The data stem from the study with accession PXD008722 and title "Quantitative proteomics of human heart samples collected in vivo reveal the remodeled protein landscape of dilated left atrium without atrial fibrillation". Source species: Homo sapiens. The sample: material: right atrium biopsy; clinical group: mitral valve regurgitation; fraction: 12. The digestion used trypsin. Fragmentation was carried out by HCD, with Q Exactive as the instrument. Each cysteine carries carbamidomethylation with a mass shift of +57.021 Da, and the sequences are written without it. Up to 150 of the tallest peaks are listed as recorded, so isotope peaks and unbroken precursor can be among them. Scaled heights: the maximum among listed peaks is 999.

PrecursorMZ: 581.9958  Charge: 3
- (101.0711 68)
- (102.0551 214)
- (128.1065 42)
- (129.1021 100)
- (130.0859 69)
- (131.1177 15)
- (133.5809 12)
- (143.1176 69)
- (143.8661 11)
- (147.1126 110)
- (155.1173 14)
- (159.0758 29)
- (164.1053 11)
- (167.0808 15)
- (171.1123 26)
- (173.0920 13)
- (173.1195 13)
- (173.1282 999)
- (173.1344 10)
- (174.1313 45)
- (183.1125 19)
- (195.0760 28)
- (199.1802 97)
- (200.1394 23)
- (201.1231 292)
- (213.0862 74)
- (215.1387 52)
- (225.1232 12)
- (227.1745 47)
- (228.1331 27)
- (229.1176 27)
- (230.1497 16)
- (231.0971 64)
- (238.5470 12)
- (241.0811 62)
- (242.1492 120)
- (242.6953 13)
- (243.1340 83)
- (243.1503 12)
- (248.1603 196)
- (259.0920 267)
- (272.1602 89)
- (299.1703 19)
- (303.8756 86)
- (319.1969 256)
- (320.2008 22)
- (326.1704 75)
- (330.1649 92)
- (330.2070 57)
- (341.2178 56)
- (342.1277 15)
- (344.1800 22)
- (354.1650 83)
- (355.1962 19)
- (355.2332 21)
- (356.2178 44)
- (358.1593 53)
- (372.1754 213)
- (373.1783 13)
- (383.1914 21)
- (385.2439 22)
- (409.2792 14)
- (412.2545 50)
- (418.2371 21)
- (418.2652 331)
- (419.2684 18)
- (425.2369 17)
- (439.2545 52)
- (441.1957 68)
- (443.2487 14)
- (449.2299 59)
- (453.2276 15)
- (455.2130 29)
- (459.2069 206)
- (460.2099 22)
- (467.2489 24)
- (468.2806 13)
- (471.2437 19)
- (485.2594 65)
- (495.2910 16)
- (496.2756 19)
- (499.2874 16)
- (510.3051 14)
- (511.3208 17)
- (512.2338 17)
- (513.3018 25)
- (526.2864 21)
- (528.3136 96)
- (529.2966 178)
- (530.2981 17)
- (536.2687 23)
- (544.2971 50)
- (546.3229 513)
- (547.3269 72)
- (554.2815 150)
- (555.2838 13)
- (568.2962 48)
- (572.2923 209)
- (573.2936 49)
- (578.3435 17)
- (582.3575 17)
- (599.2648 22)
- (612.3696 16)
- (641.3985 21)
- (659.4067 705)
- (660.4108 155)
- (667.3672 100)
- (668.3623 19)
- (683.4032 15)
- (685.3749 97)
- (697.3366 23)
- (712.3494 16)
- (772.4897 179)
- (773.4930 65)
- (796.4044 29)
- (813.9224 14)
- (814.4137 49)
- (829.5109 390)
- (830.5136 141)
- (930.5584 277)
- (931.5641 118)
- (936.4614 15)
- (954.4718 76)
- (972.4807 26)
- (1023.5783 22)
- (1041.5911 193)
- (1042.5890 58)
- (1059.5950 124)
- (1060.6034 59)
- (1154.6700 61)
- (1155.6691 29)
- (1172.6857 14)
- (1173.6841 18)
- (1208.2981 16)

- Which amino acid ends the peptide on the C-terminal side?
  Residue: lysine (K).

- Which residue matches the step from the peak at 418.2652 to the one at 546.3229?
  It works out to 128.0577, which fits glutamine (Q) (residue mass 128.0586).

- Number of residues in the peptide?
  16 residues in total.

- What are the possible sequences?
  TVEELLETGLIQVATK, secure, 99%

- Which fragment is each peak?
  - 173.13: a(2)
- 659.41: y(6)
- 546.32: y(5)
- 829.51: y(8)
- 418.27: y(4)
- 201.12: b(2)
- 930.56: y(9)
- 259.09: internal-EE
- 319.20: y(3)
- 102.06: imm(E)
- 372.18: internal-EEL
- 572.29: b(5)
- 459.21: b(4)
- 248.16: y(2)
- 1041.59: y(10)-H2O
- 772.49: y(7)
- 529.30: y(5)-NH3
- 660.41: y(6) 13C
- 554.28: b(5)-H2O
- 830.51: y(8) 13C
- 1059.60: y(10)
- 242.15: internal-IQ
- 931.56: y(9) 13C
- 147.11: y(1)
- 667.37: b(6)-H2O
- 129.10: y(1)-H2O
- 685.37: b(6)
- 199.18: internal-LL-CO
- 528.31: y(5)-H2O
- 330.16: b(3)
- 272.16: internal-TGL
- 354.17: internal-EEL-H2O
- 243.13: internal-EL
- 954.47: b(9)-H2O
- 326.17: internal-LET-H2O
- 213.09: internal-ET-H2O
- 547.33: y(5) 13C
- 143.12: internal-GL-CO
- 130.09: y(1)-NH3
- 101.07: imm(Q)
- 441.20: b(4)-H2O
- 485.26: internal-EELL
- 773.49: y(7) 13C
- 231.10: internal-ET
- 241.08: internal-EE-H2O
- 1154.67: y(11)-H2O
- 1060.60: y(10) 13C
- 1042.59: y(10)-H2O 13C
- 330.21: y(6)(2+)
- 341.22: internal-IQV
- 358.16: internal-VEE
- 215.14: internal-EL-CO
- 544.30: a(5)
- 412.25: internal-GLIQ
- 573.29: b(5) 13C
- 814.41: b(7)
- 227.17: internal-LL
- 174.13: a(2) 13C
- 356.22: internal-ELL
- 796.40: b(7)-H2O
- 159.08: internal-TG
- 1155.67: y(11)-H2O 13C
- 228.13: internal-QV
- 229.12: internal-VE
- 972.48: b(9)
- 171.11: internal-GL
- 200.14: internal-QV-CO
- 460.21: b(4) 13C
- 344.18: internal-LET
- 320.20: y(3) 13C
- 385.24: internal-TGLI
- 355.23: internal-LIQ
- 641.40: y(6)-H2O
- 183.11: b(2)-H2O
- 471.24: internal-VEEL
- 299.17: internal-QVA
- 419.27: y(4) 13C
- 1173.68: y(11) 13C
- 530.30: y(5)-NH3 13C
- 230.15: y(2)-H2O
- 1172.69: y(11)
- 173.09: internal-AT
- 555.28: b(5)-H2O 13C
- 373.18: internal-EEL 13C
- 225.12: internal-EL-H2O
- 243.15: internal-IQ 13C

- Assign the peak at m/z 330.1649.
  m/z 330.1649 is identified as b(3), representing the first 3 residues (TVE), charge 1+.

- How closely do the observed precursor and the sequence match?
  The expected m/z is 581.9961, making the error -0.6 ppm.

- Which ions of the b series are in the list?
  b2, b3, b4, b5, b6, b7 and b9.

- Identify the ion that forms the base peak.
  It is a(2) at m/z 173.1282: the first 2 residues (TV), charge 1+, minus CO.